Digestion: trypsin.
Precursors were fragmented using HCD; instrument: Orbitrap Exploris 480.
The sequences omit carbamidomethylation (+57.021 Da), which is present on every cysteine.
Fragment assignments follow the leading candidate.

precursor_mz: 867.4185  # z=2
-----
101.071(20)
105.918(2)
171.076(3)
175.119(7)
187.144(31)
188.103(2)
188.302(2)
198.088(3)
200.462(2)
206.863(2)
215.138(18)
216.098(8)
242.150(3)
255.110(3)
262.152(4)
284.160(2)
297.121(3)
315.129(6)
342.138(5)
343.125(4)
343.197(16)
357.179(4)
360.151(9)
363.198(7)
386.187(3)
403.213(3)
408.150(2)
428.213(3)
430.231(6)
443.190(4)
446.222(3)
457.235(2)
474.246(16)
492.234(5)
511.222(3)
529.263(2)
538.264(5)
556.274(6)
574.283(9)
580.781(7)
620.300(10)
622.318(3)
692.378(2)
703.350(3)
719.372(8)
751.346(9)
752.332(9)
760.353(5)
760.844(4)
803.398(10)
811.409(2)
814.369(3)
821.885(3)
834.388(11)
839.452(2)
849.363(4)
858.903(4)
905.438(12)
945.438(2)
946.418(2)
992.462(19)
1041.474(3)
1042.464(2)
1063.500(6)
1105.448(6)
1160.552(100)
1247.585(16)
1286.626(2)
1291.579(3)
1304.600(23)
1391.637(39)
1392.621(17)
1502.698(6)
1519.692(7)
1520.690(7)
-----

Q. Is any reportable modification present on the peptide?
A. No, nothing to report.

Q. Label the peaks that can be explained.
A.
m/z 101.071: Q immonium
m/z 175.119: y1
m/z 187.144: a2
m/z 188.103: QS-CO internal
m/z 198.088: QS-H2O internal
m/z 215.138: b2
m/z 216.098: QS internal
m/z 242.150: IQ internal
m/z 262.152: y2
m/z 343.197: b3
m/z 357.179: VQE internal
m/z 360.151: QSGS internal
m/z 363.198: y3
m/z 430.231: b4
m/z 492.234: y4
m/z 556.274: b6-H2O
m/z 574.283: b6
m/z 580.781: y11 2+
m/z 620.300: y5
m/z 719.372: y6
m/z 751.346: y15-H2O 2+
m/z 760.353: y15 2+
m/z 834.388: y7
m/z 858.903: parent-NH3 2+
m/z 905.438: y8
m/z 992.462: y9
m/z 1063.500: y10
m/z 1160.552: y11
m/z 1247.585: y12
m/z 1304.600: y13
m/z 1391.637: y14
m/z 1519.692: y15
m/z 1520.690: y15 iso1

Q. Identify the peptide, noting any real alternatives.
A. TIQSGSPASADVQETSR 0.99

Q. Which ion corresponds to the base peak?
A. m/z: 1160.552 | Ion: y11 | Description: the last 11 residues (PASADVQETSR), charge 1+

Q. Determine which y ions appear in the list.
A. y1, y2, y3, y4, y5, y6, y7, y8, y9, y10, y11, y12, y13, y14 and y15.

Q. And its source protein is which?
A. Uncharacterized protein (RL3495, Q1MDJ4, Rhizobium johnstonii), residues 13 to 29 (other genes whose proteins hold it: 4).

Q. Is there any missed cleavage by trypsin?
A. No, none.